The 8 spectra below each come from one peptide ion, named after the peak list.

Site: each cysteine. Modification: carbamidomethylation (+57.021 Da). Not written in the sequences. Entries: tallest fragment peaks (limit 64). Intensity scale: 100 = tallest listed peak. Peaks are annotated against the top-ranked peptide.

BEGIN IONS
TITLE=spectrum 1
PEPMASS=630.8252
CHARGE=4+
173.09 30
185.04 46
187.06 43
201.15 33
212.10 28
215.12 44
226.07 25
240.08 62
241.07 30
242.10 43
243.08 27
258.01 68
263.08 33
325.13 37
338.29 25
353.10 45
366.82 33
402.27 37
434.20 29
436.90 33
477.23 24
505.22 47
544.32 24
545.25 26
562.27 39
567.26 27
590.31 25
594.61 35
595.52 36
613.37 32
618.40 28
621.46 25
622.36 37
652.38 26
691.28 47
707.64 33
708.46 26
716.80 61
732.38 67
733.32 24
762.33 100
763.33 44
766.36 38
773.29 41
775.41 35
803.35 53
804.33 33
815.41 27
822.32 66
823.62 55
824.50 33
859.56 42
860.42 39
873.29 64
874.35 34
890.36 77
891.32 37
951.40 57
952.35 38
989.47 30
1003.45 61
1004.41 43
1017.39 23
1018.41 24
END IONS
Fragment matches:
185.04,y1
822.32,y7
951.40,y8
544.32,y9++
652.38,y11++
716.80,y12++
766.36,y13++
859.56,y15++
434.20,b4
505.22,b5
618.40,b6
338.29,b7++
732.38,b8
366.82,b8++
402.27,b9++
989.47,b11
545.25,b12++
477.23,a5
590.31,a6
567.26,b17+++ or y15-H2O+++
803.35,b9 or y23+++
733.32,b8 iso1
952.35,y8 iso1
Putative peptide: LR[+10.0083]PGALGGAADVEDTK[+8.0142]EGEDEAK[+8.0142]R[+10.0083] (99%)
Modified residues: a heavy SILAC label on R2, a heavy SILAC label on K16, a heavy SILAC label on K23 and a heavy SILAC label on R24
Molecular formula: C78[13C]24H170N20[15N]12O40
Calculated monoisotopic mass: 2519.2701 Da
Matched intensity: 34%
Protein: 1-phosphatidylinositol 4,5-bisphosphate phosphodiesterase beta-3 (PLCB3, Q01970)
Order not fixed by the main ion series: L1-G4, A10-D11, D14-T15, G18-K23

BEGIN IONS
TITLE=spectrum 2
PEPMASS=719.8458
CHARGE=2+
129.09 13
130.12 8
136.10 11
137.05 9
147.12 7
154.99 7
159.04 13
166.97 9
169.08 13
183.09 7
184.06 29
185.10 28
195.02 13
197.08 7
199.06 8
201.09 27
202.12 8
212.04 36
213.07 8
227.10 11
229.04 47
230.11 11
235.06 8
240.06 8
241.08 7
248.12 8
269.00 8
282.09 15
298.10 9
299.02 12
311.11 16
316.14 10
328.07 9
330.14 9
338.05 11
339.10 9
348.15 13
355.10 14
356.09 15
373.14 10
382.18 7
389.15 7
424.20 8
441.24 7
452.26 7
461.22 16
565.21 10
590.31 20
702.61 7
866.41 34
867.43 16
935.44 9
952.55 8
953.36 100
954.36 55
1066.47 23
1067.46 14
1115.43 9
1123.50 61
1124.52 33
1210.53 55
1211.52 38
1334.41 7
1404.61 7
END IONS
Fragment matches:
185.10,y1
348.15,y2
461.22,y3
590.31,y4
866.41,y6
953.36,y7
1066.47,y8
1123.50,y9
1210.53,y10
229.04,b2
316.14,b3
373.14,b4
166.97,y1-H2O
330.14,y2-H2O
935.44,y7-H2O
212.04,b2-NH3
298.10,b3-H2O
299.02,b3-NH3
355.10,b4-H2O
356.09,b4-NH3
201.09,a2
136.10,imm(Y)
867.43,y6 iso1
954.36,y7 iso1
1067.46,y8 iso1
1124.52,y9 iso1
1211.52,y10 iso1
Putative peptide: NNSGLSFEELYR[+10.0083] (99%)
Modified residues: a heavy SILAC label on R12
Molecular formula: C56[13C]6H93N13[15N]4O22
Calculated monoisotopic mass: 1437.6764 Da
Matched intensity: 67%
Protein: Cullin-3 (CUL3, Q13618)
Order not fixed by the main ion series: F7-E8

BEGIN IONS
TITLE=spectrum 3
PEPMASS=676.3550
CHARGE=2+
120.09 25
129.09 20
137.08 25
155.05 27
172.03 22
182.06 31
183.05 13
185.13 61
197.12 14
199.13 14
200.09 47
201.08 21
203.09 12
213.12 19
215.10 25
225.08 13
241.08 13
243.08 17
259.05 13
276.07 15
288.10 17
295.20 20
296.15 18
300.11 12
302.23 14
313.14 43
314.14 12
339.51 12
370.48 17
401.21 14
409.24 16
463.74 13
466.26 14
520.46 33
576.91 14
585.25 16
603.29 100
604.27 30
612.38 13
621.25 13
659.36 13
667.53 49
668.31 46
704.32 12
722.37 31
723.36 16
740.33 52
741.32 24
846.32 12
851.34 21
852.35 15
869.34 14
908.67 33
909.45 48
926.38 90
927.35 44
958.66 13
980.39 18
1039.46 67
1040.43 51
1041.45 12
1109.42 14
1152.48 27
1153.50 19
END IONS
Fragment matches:
185.13,y1
603.29,y5
740.33,y6
869.34,y7
926.38,y8
463.74,y8++
1039.46,y9
520.46,y9++
1152.48,y10
576.91,y10++
200.09,b2
313.14,b3
846.32,b8
401.21,y3-H2O
585.25,y5-H2O
851.34,y7-H2O
182.06,b2-H2O
295.20,b3-H2O
409.24,b4-NH3
466.26,b5-NH3
172.03,a2
612.38,b6 or y11++
667.53,precursor-H2O++
120.09,imm(F)
604.27,y5 iso1
741.32,y6 iso1
927.35,y8 iso1
1040.43,y9 iso1
1153.50,y10 iso1
Putative peptide: QAILGEHPSSFR[+10.0083] (99%)
Modified residues: a heavy SILAC label on R12
Molecular formula: C53[13C]6H92N14[15N]4O18
Calculated monoisotopic mass: 1350.6920 Da
Matched intensity: 60%
Protein: Heterogeneous nuclear ribonucleoprotein L-like (HNRNPLL, Q8WVV9)
Order not fixed by the main ion series: Q1-A2, S9-F11

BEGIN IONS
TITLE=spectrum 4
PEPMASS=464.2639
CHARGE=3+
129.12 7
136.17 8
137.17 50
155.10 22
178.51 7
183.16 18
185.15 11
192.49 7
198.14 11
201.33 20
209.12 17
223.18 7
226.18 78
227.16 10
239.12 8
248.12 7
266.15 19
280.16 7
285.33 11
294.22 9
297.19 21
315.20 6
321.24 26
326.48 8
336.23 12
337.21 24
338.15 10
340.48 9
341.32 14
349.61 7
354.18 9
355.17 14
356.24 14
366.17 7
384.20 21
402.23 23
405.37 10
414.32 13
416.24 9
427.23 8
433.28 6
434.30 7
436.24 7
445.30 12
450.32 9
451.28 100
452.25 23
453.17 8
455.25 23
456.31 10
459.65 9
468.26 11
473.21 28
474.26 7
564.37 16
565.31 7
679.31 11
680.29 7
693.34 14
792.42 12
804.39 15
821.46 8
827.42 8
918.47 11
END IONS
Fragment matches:
155.10,y1
226.18,y2
354.18,y3
451.28,y4
564.37,y5
693.34,y6
821.46,y7
918.47,y8
402.23,b4
473.21,b5
349.61,b7++
827.42,b8
414.32,b8++
137.17,y1-H2O
209.12,y2-NH3
336.23,y3-H2O
337.21,y3-NH3
433.28,y4-H2O
434.30,y4-NH3
804.39,y7-NH3
248.12,b3-NH3
384.20,b4-H2O
455.25,b5-H2O
405.37,b8-H2O++
445.30,a5
452.25,y4 iso1
456.31,b5-H2O iso1
474.26,b5 iso1
565.31,y5 iso1
Putative peptide: K[+8.0142]GAHAPQELPQAK[+8.0142] (99%)
Modified residues: a heavy SILAC label on K1 and a heavy SILAC label on K13
Molecular formula: C48[13C]12H99N15[15N]4O18
Calculated monoisotopic mass: 1389.7699 Da
Matched intensity: 61%
Protein: Hypermethylated in cancer 2 protein (HIC2, Q96JB3)
Order not fixed by the main ion series: K1-H4

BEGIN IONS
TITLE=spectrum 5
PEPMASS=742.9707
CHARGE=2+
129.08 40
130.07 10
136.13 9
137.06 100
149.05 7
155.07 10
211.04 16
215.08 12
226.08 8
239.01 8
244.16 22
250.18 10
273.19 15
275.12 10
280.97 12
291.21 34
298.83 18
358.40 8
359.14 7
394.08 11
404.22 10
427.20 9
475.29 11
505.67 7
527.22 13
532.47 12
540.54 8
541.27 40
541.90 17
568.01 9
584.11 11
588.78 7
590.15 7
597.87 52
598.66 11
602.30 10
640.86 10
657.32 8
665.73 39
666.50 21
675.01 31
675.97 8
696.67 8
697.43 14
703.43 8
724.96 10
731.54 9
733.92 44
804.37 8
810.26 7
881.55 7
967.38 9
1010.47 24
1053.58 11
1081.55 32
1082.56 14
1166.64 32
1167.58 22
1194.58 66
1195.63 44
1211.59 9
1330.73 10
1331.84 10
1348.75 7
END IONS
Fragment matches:
155.07,y1
291.21,y2
404.22,y3
475.29,y4
1348.75,y11
675.01,y11++
697.43,b5
810.26,b6
881.55,b7
1010.47,b8
505.67,b8++
1081.55,b9
541.27,b9++
1194.58,b10
597.87,b10++
1330.73,b11
137.06,y1-H2O
273.19,y2-H2O
657.32,y6-H2O
588.78,b10-H2O++
275.12,a2
1053.58,a9
733.92,precursor-H2O++
1082.56,b9 iso1
1195.63,b10 iso1
1331.84,b11 iso1
Putative peptide: K[+8.0142]R[+10.0083]K[+8.0142]EELAEALK[+8.0142]K[+8.0142] (99%)
Modified residues: a heavy SILAC label on K1, a heavy SILAC label on R2, a heavy SILAC label on K3, a heavy SILAC label on K11 and a heavy SILAC label on K12
Molecular formula: C33[13C]30H115N7[15N]12O19
Calculated monoisotopic mass: 1483.9267 Da
Matched intensity: 56%
Protein: DNA replication licensing factor MCM4 (MCM4, P33991)
Order not fixed by the main ion series: R2-E5

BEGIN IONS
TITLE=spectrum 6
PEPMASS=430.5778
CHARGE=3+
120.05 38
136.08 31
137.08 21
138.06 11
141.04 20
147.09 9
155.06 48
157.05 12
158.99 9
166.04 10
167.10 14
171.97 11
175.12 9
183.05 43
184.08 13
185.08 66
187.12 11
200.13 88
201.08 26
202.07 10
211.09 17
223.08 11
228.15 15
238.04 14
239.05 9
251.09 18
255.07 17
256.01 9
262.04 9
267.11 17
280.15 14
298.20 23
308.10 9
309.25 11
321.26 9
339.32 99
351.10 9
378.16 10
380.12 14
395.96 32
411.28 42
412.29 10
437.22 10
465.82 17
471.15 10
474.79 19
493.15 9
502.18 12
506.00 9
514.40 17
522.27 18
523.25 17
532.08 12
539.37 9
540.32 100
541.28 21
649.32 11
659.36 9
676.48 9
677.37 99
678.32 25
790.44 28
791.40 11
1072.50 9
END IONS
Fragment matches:
185.08,y1
298.20,y2
411.28,y3
540.32,y4
677.37,y5
339.32,y5++
790.44,y6
395.96,y6++
474.79,y8++
532.08,y9++
228.15,b2
251.09,b5++
167.10,y1-H2O
280.15,y2-H2O
522.27,y4-H2O
211.09,b2-NH3
200.13,a2
412.29,y3 iso1
541.28,y4 iso1
678.32,y5 iso1
791.40,y6 iso1
Putative peptide: NLNGTLHELLR[+10.0083] (99%)
Modified residues: a heavy SILAC label on R11
Molecular formula: C49[13C]6H94N14[15N]4O17
Calculated monoisotopic mass: 1288.7127 Da
Matched intensity: 55%
Protein: Delta-1-pyrroline-5-carboxylate synthase (ALDH18A1, P54886)
Order not fixed by the main ion series: N1-L2, G4-T5

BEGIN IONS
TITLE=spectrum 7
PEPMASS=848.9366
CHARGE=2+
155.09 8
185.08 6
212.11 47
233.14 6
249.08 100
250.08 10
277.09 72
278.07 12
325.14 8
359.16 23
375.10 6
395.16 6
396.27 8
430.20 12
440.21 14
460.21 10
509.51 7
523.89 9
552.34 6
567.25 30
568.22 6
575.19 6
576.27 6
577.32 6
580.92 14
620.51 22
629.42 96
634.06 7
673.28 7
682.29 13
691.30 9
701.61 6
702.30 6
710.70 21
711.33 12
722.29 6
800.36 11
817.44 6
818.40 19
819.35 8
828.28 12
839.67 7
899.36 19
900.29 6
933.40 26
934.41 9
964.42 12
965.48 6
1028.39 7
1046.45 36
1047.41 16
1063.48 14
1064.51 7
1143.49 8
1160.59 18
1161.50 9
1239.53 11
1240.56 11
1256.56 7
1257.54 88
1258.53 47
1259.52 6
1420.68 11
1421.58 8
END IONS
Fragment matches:
155.09,y1
212.11,y2
359.16,y3
430.20,y4
567.25,y5
682.29,y6
818.40,y7
933.40,y8
1046.45,y9
523.89,y9++
1160.59,y10
580.92,y10++
1257.54,y11
629.42,y11++
1420.68,y12
710.70,y12++
277.09,b2
440.21,b3
800.36,y7-H2O
1028.39,y9-H2O
1143.49,y10-NH3
620.51,y11-H2O++
249.08,a2
1239.53,a10 or y11-H2O
568.22,y5 iso1
819.35,y7 iso1
934.41,y8 iso1
1047.41,y9 iso1
1161.50,y10 iso1
1258.53,y11 iso1
1421.58,y12 iso1
Putative peptide: YLYPNIDK[+8.0142]DHAFGK[+8.0142] (99%)
Modified residues: a heavy SILAC label on K8 and a heavy SILAC label on K14
Molecular formula: C67[13C]12H113N15[15N]4O22
Calculated monoisotopic mass: 1695.8592 Da
Matched intensity: 75%
Protein: Signal transducer and activator of transcription 1-alpha/beta (STAT1, P42224)
Order not fixed by the main ion series: Y1-L2

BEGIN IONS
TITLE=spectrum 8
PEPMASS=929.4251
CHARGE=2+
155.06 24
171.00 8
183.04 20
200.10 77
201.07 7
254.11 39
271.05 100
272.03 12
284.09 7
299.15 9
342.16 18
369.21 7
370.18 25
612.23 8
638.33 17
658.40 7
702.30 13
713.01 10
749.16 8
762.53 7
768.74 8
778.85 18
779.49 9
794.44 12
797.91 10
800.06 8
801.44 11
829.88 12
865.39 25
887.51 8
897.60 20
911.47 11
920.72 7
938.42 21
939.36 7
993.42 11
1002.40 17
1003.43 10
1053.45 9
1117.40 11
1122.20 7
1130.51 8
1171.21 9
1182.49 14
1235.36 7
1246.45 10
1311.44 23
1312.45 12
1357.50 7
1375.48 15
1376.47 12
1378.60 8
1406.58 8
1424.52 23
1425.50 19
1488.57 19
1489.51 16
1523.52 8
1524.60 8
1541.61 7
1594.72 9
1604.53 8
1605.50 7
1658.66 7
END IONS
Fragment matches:
155.06,y1
254.11,y2
369.21,y3
702.30,y6
865.39,y7
1002.40,y8
1117.40,y9
1246.45,y10
1375.48,y11
1488.57,y12
794.44,y13++
1658.66,y14
829.88,y14++
200.10,b2
271.05,b3
370.18,b4
612.23,b6
993.42,b9
1604.53,b14
1357.50,y11-H2O
183.04,b2-NH3
342.16,a4
1003.43,y8 iso1
1376.47,y11 iso1
1605.50,b14 iso1
Putative peptide: AQAVLEEDHYGM[+15.9949]EDVK[+8.0142] (99%)
Modified residues: oxidation on M12 and a heavy SILAC label on K16
Molecular formula: C72[13C]6H120N18[15N]2O30S
Calculated monoisotopic mass: 1856.8342 Da
Matched intensity: 54%
Protein: Lon protease homolog, mitochondrial (LONP1, P36776)
Order not fixed by the main ion series: A1-Q2, G11-E13

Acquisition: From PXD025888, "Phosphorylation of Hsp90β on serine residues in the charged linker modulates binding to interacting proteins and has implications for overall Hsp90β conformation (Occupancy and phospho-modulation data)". The biological source of the sample is Homo sapiens. Analysis was carried out on Orbitrap Fusion. Fragment m/z values are accurate only to about 0.5.